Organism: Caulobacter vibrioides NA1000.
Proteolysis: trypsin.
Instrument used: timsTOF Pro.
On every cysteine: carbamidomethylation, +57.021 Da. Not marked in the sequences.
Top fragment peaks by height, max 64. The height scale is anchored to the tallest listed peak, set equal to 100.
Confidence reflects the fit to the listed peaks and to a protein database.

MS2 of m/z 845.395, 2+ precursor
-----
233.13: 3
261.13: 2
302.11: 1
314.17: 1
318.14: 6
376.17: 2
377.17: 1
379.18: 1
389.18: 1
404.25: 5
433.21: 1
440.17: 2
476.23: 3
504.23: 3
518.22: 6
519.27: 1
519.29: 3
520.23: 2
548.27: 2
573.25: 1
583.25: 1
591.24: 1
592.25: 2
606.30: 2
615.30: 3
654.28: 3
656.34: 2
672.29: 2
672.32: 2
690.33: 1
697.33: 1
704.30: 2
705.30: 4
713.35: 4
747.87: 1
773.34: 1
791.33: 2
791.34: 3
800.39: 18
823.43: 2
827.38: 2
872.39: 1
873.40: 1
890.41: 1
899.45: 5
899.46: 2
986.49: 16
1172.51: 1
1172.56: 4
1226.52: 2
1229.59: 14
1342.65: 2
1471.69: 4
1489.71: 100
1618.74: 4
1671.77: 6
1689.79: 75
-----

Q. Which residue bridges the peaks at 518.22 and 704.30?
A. Here the gap is 186.08, a match for tryptophan (W) with its residue mass of 186.08.

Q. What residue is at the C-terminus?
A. It is lysine (K).

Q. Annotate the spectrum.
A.
| m/z | ion |
|---|---|
| 404.25 | y4 |
| 656.34 | y6 +HD |
| 713.35 | y7 +G |
| 800.39 | y8 +S |
| 899.46 | y9 +V |
| 986.49 | y10 +S |
| 1172.56 | y11 +W |
| 1229.59 | y12 +G |
| 615.30 | y12^2+ |
| 1489.71 | y14 +PY |
| 1618.74 | y15 +E |
| 518.22 | b5 |
| 704.30 | b6 +W |
| 791.33 | b7 +S |
| 890.41 | b8 +V |
| 606.30 | y12-H2O^2+ |
| 1471.69 | y14-H2O |
| 872.39 | b8-H2O |
| 1689.79 | precursor |
| 318.14 | int PYG |

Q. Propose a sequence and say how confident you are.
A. {"AEPYGWSVSGHDGTVK": "99%"}

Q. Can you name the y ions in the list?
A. y4, y6, y7, y8, y9, y10, y11, y12, y14 and y15.

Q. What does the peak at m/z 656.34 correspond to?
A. m/z 656.34 is assigned as y6, that is, the last 6 residues (HDGTVK), charge 1+.

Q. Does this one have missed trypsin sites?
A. None.